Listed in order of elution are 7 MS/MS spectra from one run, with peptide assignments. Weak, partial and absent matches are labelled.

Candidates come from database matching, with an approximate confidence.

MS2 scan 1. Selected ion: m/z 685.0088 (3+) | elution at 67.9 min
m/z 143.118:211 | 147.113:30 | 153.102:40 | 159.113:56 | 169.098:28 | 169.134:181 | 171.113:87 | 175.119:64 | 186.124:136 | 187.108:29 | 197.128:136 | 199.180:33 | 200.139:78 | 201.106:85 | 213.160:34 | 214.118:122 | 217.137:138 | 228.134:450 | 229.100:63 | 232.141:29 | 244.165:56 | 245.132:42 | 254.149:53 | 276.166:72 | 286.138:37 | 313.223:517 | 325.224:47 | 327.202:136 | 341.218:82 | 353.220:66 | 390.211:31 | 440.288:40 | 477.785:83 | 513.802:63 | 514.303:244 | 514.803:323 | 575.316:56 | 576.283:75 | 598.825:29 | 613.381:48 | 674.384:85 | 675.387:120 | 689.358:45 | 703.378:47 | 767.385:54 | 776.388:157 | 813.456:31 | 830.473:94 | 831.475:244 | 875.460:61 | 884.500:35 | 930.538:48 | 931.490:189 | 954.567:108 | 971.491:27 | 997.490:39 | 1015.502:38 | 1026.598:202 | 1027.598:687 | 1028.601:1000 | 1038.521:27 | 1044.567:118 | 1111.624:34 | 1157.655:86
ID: YRAASAFFTYVSLSQEGR
Assignment confidence: 90%
Other contenders: none found
Modifications: none; Organism: Homo sapiens; Neutral mass: 2052.005 Da
Fragment annotation:
m/z 143.118:211 <none> | 147.113:30 <none> | 153.102:40 <none> | 159.113:56 <none> | 169.098:28 <none> | 169.134:181 <none> | 171.113:87 <none> | 175.119:64 <y1> | 186.124:136 <none> | 187.108:29 <none> | 197.128:136 <none> | 199.180:33 <none> | 200.139:78 <none> | 201.106:85 <none> | 213.160:34 <none> | 214.118:122 <none> | 217.137:138 <none> | 228.134:450 <none> | 229.100:63 <none> | 232.141:29 <y2> | 244.165:56 <none> | 245.132:42 <none> | 254.149:53 <none> | 276.166:72 <none> | 286.138:37 <none> | 313.223:517 <none> | 325.224:47 <none> | 327.202:136 <none> | 341.218:82 <none> | 353.220:66 <none> | 390.211:31 <none> | 440.288:40 <none> | 477.785:83 <none> | 513.802:63 <none> | 514.303:244 <none> | 514.803:323 <none> | 575.316:56 <none> | 576.283:75 <none> | 598.825:29 <none> | 613.381:48 <none> | 674.384:85 <none> | 675.387:120 <none> | 689.358:45 <y6> | 703.378:47 <none> | 767.385:54 <b7> | 776.388:157 <y7> | 813.456:31 <none> | 830.473:94 <none> | 831.475:244 <none> | 875.460:61 <y8> | 884.500:35 <none> | 930.538:48 <none> | 931.490:189 <none> | 954.567:108 <none> | 971.491:27 <none> | 997.490:39 <b9-H2O> | 1015.502:38 <b9> | 1026.598:202 <none> | 1027.598:687 <none> | 1028.601:1000 <none> | 1038.521:27 <y9> | 1044.567:118 <none> | 1111.624:34 <none> | 1157.655:86 <none>
Probable second peptide in the scan: LGGIPVGVVAVETR, charge 2, m/z 683.91; its peaks: 171.113 (b2), 228.134 (b3), 276.166 (y2), 341.218 (b4), 575.316 (y5), 674.384 (y6), 830.473 (y8), 1026.598 (y10)

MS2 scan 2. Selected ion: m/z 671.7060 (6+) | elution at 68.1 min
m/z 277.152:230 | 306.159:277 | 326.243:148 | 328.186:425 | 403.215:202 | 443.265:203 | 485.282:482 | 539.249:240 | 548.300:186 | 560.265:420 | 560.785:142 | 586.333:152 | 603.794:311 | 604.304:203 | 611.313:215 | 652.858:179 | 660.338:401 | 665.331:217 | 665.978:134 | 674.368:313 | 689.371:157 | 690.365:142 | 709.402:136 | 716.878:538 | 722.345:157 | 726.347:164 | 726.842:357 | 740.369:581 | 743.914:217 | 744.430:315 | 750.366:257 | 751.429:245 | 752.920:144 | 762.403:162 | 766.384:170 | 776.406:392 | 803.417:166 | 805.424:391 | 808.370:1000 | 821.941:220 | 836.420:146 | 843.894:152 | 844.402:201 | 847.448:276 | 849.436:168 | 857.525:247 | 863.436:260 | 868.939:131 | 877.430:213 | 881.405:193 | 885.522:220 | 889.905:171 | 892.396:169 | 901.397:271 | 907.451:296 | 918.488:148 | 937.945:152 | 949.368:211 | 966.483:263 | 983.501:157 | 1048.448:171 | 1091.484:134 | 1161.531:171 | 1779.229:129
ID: VLLLKEDHEGLGISITGGKEHGVPILISEIHPGQPADR
Assignment confidence: 90%
Other contenders: none found
Modifications: none; Organism: Homo sapiens; Neutral mass: 4024.192 Da
Fragment annotation:
m/z 277.152:230 <none> | 306.159:277 <none> | 326.243:148 <b3> | 328.186:425 <none> | 403.215:202 <none> | 443.265:203 <none> | 485.282:482 <none> | 539.249:240 <none> | 548.300:186 <y15+++> | 560.265:420 <none> | 560.785:142 <none> | 586.333:152 <none> | 603.794:311 <y11++> | 604.304:203 <none> | 611.313:215 <none> | 652.858:179 <b12++> | 660.338:401 <y12++> | 665.331:217 <none> | 665.978:134 <none> | 674.368:313 <none> | 689.371:157 <none> | 690.365:142 <none> | 709.402:136 <b13++> | 716.878:538 <y13++> | 722.345:157 <y7-H2O> | 726.347:164 <none> | 726.842:357 <none> | 740.369:581 <y7> | 743.914:217 <b14-H2O++> | 744.430:315 <none> | 750.366:257 <none> | 751.429:245 <none> | 752.920:144 <b14++> | 762.403:162 <none> | 766.384:170 <none> | 776.406:392 <none> | 803.417:166 <y23+++> | 805.424:391 <none> | 808.370:1000 <none> | 821.941:220 <y15++> | 836.420:146 <none> | 843.894:152 <none> | 844.402:201 <none> | 847.448:276 <none> | 849.436:168 <none> | 857.525:247 <none> | 863.436:260 <none> | 868.939:131 <none> | 877.430:213 <y8> | 881.405:193 <none> | 885.522:220 <none> | 889.905:171 <none> | 892.396:169 <none> | 901.397:271 <none> | 907.451:296 <none> | 918.488:148 <none> | 937.945:152 <none> | 949.368:211 <none> | 966.483:263 <none> | 983.501:157 <none> | 1048.448:171 <none> | 1091.484:134 <none> | 1161.531:171 <none> | 1779.229:129 <none>

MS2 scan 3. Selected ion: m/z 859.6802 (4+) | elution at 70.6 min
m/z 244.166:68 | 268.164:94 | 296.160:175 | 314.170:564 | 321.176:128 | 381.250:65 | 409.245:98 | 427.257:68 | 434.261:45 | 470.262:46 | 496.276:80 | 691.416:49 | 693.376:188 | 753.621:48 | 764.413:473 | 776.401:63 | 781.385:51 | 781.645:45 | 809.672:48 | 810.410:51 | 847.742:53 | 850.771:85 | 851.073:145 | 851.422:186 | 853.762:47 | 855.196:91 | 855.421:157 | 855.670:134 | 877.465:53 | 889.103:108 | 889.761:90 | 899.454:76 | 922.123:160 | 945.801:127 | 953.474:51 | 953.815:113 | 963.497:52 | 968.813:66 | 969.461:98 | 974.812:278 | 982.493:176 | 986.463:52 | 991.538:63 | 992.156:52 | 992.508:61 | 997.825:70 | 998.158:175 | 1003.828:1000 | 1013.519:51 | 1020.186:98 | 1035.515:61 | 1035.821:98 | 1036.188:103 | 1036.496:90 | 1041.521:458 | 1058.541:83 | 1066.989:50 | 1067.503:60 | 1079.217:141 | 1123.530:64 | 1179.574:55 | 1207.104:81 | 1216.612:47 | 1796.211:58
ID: EALLSSAVDHGSDEVKFRQDLM[Oxidation]NIAGTTLSSK
Assignment confidence: 99%
Other contenders: none found
Modifications: oxidation on M22; Organism: Homo sapiens; Neutral mass: 3434.692 Da
Fragment annotation:
m/z 244.166:68 <none> | 268.164:94 <none> | 296.160:175 <b3-H2O> | 314.170:564 <b3> | 321.176:128 <y3> | 381.250:65 <none> | 409.245:98 <b4-H2O> | 427.257:68 <b4> | 434.261:45 <y4> | 470.262:46 <none> | 496.276:80 <y10++> | 691.416:49 <none> | 693.376:188 <y7> | 753.621:48 <none> | 764.413:473 <y8> | 776.401:63 <none> | 781.385:51 <y29++++> | 781.645:45 <none> | 809.672:48 <none> | 810.410:51 <none> | 847.742:53 <none> | 850.771:85 <y23+++> | 851.073:145 <none> | 851.422:186 <none> | 853.762:47 <none> | 855.196:91 <none> | 855.421:157 <p-NH3++++> | 855.670:134 <p-NH3++++ M+1> | 877.465:53 <none> | 889.103:108 <y24+++> | 889.761:90 <none> | 899.454:76 <y16++> | 922.123:160 <y25+++> | 945.801:127 <y26+++> | 953.474:51 <none> | 953.815:113 <none> | 963.497:52 <y17++> | 968.813:66 <none> | 969.461:98 <none> | 974.812:278 <y27+++> | 982.493:176 <none> | 986.463:52 <none> | 991.538:63 <y10> | 992.156:52 <none> | 992.508:61 <none> | 997.825:70 <none> | 998.158:175 <none> | 1003.828:1000 <y28+++> | 1013.519:51 <none> | 1020.186:98 <none> | 1035.515:61 <b19++> | 1035.821:98 <none> | 1036.188:103 <none> | 1036.496:90 <none> | 1041.521:458 <y29+++> | 1058.541:83 <none> | 1066.989:50 <none> | 1067.503:60 <none> | 1079.217:141 <y30+++> | 1123.530:64 <none> | 1179.574:55 <none> | 1207.104:81 <y22++> | 1216.612:47 <none> | 1796.211:58 <none>

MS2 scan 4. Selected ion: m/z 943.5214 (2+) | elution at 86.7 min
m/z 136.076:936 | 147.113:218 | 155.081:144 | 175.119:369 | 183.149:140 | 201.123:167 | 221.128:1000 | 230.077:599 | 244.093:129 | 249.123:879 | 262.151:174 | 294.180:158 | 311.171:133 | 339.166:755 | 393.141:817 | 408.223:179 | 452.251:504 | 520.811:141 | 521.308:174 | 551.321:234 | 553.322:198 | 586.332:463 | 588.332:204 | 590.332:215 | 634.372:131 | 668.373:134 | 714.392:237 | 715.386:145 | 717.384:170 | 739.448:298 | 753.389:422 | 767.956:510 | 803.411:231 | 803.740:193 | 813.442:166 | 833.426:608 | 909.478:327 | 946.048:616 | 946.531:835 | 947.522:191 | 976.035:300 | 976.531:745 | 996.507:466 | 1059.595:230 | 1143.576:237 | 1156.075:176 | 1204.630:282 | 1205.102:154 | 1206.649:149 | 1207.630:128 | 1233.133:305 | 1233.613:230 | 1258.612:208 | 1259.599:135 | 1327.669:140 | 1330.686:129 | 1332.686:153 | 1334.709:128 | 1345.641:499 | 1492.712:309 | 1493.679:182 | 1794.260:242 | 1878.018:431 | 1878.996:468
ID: SIGNLTQLQTLNVKDNK
Assignment confidence: 65%
Other contenders: none found
Neutral mass: 1885.028 Da
Fragment annotation:
m/z 136.076:936 <none> | 147.113:218 <y1> | 155.081:144 <none> | 175.119:369 <none> | 183.149:140 <none> | 201.123:167 <b2> | 221.128:1000 <none> | 230.077:599 <none> | 244.093:129 <none> | 249.123:879 <none> | 262.151:174 <none> | 294.180:158 <none> | 311.171:133 <none> | 339.166:755 <none> | 393.141:817 <none> | 408.223:179 <none> | 452.251:504 <none> | 520.811:141 <none> | 521.308:174 <none> | 551.321:234 <none> | 553.322:198 <none> | 586.332:463 <none> | 588.332:204 <none> | 590.332:215 <none> | 634.372:131 <none> | 668.373:134 <none> | 714.392:237 <b7> | 715.386:145 <none> | 717.384:170 <y6> | 739.448:298 <none> | 753.389:422 <none> | 767.956:510 <none> | 803.411:231 <none> | 803.740:193 <none> | 813.442:166 <b15++> | 833.426:608 <none> | 909.478:327 <none> | 946.048:616 <none> | 946.531:835 <none> | 947.522:191 <none> | 976.035:300 <none> | 976.531:745 <none> | 996.507:466 <none> | 1059.595:230 <y9> | 1143.576:237 <none> | 1156.075:176 <none> | 1204.630:282 <none> | 1205.102:154 <none> | 1206.649:149 <none> | 1207.630:128 <none> | 1233.133:305 <none> | 1233.613:230 <none> | 1258.612:208 <none> | 1259.599:135 <none> | 1327.669:140 <none> | 1330.686:129 <none> | 1332.686:153 <none> | 1334.709:128 <none> | 1345.641:499 <none> | 1492.712:309 <none> | 1493.679:182 <none> | 1794.260:242 <none> | 1878.018:431 <none> | 1878.996:468 <none>

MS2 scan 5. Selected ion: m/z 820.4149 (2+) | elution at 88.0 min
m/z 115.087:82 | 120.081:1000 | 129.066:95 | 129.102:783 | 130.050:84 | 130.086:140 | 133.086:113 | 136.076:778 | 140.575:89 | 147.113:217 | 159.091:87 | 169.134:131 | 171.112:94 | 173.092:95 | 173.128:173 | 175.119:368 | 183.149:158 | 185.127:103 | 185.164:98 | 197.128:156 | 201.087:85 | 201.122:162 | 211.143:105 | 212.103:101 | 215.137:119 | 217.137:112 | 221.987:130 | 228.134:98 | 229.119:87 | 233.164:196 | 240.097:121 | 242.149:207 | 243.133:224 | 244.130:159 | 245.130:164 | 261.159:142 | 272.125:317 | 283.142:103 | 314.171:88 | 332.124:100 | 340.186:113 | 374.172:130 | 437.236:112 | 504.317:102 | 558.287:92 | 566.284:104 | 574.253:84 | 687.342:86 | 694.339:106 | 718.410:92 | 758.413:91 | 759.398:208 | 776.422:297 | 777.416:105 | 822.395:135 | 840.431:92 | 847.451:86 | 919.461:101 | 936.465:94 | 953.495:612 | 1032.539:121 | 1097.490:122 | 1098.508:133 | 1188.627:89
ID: LMEALEPPLEEQQI
Assignment confidence: 90%
Other contenders: none found
Modifications: none; Organism: Homo sapiens; Neutral mass: 1638.815 Da
Fragment annotation:
m/z 115.087:82 <none> | 120.081:1000 <none> | 129.066:95 <none> | 129.102:783 <none> | 130.050:84 <none> | 130.086:140 <none> | 133.086:113 <none> | 136.076:778 <none> | 140.575:89 <none> | 147.113:217 <none> | 159.091:87 <none> | 169.134:131 <none> | 171.112:94 <none> | 173.092:95 <none> | 173.128:173 <none> | 175.119:368 <none> | 183.149:158 <none> | 185.127:103 <none> | 185.164:98 <none> | 197.128:156 <none> | 201.087:85 <none> | 201.122:162 <none> | 211.143:105 <none> | 212.103:101 <none> | 215.137:119 <none> | 217.137:112 <a2> | 221.987:130 <none> | 228.134:98 <none> | 229.119:87 <none> | 233.164:196 <none> | 240.097:121 <none> | 242.149:207 <y2-H2O> | 243.133:224 <y2-NH3> | 244.130:159 <none> | 245.130:164 <b2> | 261.159:142 <none> | 272.125:317 <none> | 283.142:103 <none> | 314.171:88 <none> | 332.124:100 <none> | 340.186:113 <none> | 374.172:130 <b3> | 437.236:112 <none> | 504.317:102 <none> | 558.287:92 <b5> | 566.284:104 <none> | 574.253:84 <none> | 687.342:86 <b6> | 694.339:106 <none> | 718.410:92 <none> | 758.413:91 <none> | 759.398:208 <y6> | 776.422:297 <none> | 777.416:105 <none> | 822.395:135 <none> | 840.431:92 <none> | 847.451:86 <none> | 919.461:101 <none> | 936.465:94 <y8-NH3> | 953.495:612 <y8> | 1032.539:121 <none> | 1097.490:122 <none> | 1098.508:133 <none> | 1188.627:89 <none>

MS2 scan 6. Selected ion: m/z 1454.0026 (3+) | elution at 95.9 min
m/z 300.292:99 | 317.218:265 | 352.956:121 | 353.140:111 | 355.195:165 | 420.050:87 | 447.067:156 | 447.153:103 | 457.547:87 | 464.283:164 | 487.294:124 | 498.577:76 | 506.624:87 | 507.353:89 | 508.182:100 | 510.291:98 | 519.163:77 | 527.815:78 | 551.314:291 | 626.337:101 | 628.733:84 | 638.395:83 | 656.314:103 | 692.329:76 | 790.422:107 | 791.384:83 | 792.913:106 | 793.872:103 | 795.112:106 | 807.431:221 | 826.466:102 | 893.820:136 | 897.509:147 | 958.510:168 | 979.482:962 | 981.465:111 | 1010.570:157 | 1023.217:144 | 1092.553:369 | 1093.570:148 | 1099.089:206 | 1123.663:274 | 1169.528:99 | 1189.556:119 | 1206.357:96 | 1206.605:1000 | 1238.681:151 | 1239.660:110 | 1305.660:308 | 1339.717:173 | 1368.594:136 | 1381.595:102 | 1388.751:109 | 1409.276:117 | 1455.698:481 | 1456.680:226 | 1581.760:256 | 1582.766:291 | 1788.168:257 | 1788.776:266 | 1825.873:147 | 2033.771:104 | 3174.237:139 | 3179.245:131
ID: TASIKPEVALLDTQDM[Oxidation]ENMSDDDGWEFVNLGDQQSFGIK
Assignment confidence: 55%
Other contenders: TASIKPEVALLDTQDMENM[Oxidation]SDDDGWEFVNLGDQQSFGIK (confidence 35%)
Organism: Homo sapiens; Neutral mass: 4358.986 Da
Fragment annotation (first sequence):
m/z 300.292:99 <none> | 317.218:265 <y3> | 352.956:121 <none> | 353.140:111 <none> | 355.195:165 <b4-H2O> | 420.050:87 <none> | 447.067:156 <none> | 447.153:103 <none> | 457.547:87 <none> | 464.283:164 <y4> | 487.294:124 <none> | 498.577:76 <none> | 506.624:87 <none> | 507.353:89 <none> | 508.182:100 <none> | 510.291:98 <PEVAL internal> | 519.163:77 <none> | 527.815:78 <none> | 551.314:291 <y5> | 626.337:101 <none> | 628.733:84 <none> | 638.395:83 <none> | 656.314:103 <none> | 692.329:76 <none> | 790.422:107 <y7-NH3> | 791.384:83 <y14++> | 792.913:106 <none> | 793.872:103 <none> | 795.112:106 <none> | 807.431:221 <y7> | 826.466:102 <b8> | 893.820:136 <none> | 897.509:147 <b9> | 958.510:168 <none> | 979.482:962 <y9> | 981.465:111 <none> | 1010.570:157 <b10> | 1023.217:144 <none> | 1092.553:369 <y10> | 1093.570:148 <none> | 1099.089:206 <none> | 1123.663:274 <b11> | 1169.528:99 <none> | 1189.556:119 <y11-NH3> | 1206.357:96 <none> | 1206.605:1000 <y11> | 1238.681:151 <b12> | 1239.660:110 <none> | 1305.660:308 <y12> | 1339.717:173 <b13> | 1368.594:136 <none> | 1381.595:102 <b25-NH3++> | 1388.751:109 <none> | 1409.276:117 <none> | 1455.698:481 <none> | 1456.680:226 <none> | 1581.760:256 <y14> | 1582.766:291 <y14 M+1> | 1788.168:257 <none> | 1788.776:266 <none> | 1825.873:147 <none> | 2033.771:104 <none> | 3174.237:139 <none> | 3179.245:131 <none>

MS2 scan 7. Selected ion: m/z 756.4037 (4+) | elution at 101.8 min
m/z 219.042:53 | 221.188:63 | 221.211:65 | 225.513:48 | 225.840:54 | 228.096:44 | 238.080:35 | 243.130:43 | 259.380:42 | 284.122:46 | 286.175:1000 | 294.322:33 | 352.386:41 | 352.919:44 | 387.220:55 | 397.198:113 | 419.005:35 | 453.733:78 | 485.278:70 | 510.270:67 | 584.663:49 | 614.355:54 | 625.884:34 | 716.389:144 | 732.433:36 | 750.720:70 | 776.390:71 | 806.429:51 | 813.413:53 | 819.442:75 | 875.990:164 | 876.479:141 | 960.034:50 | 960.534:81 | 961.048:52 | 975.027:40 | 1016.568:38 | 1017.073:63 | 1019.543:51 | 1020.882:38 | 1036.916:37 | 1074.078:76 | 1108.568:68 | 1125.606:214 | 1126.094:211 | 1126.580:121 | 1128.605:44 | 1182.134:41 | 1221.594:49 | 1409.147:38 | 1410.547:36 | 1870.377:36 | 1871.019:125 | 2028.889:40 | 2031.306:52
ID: DSVPKEHILPSLAHLLPALDCLEGSTPGL
Assignment confidence: 90%
Other contenders: none found
Modifications: none; Organism: Homo sapiens; Neutral mass: 3021.586 Da
Fragment annotation:
m/z 219.042:53 <DC internal> | 221.188:63 <none> | 221.211:65 <none> | 225.513:48 <none> | 225.840:54 <none> | 228.096:44 <none> | 238.080:35 <none> | 243.130:43 <LE internal> | 259.380:42 <none> | 284.122:46 <b3-H2O> | 286.175:1000 <y3> | 294.322:33 <none> | 352.386:41 <none> | 352.919:44 <none> | 387.220:55 <y4> | 397.198:113 <b7++> | 419.005:35 <none> | 453.733:78 <b8++> | 485.278:70 <none> | 510.270:67 <b9++> | 584.663:49 <none> | 614.355:54 <none> | 625.884:34 <none> | 716.389:144 <b20+++> | 732.433:36 <none> | 750.720:70 <b21+++> | 776.390:71 <none> | 806.429:51 <none> | 813.413:53 <none> | 819.442:75 <b15++> | 875.990:164 <b16++> | 876.479:141 <none> | 960.034:50 <b18++> | 960.534:81 <b18++ M+1> | 961.048:52 <none> | 975.027:40 <none> | 1016.568:38 <b19++> | 1017.073:63 <b19++ M+1> | 1019.543:51 <b9> | 1020.882:38 <none> | 1036.916:37 <none> | 1074.078:76 <b20++> | 1108.568:68 <none> | 1125.606:214 <b21++> | 1126.094:211 <none> | 1126.580:121 <none> | 1128.605:44 <none> | 1182.134:41 <b22++> | 1221.594:49 <none> | 1409.147:38 <none> | 1410.547:36 <none> | 1870.377:36 <none> | 1871.019:125 <none> | 2028.889:40 <none> | 2031.306:52 <none>

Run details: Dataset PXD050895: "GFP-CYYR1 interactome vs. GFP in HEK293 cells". Sample: Homo sapiens. Recorded for this sample: strain: HEK293; material: cell lysate; extract: GFP-Trap affinity pull-down. For digestion, trypsin was used. The fragmentation method was HCD, and the measurements were made on Q Exactive HF-X.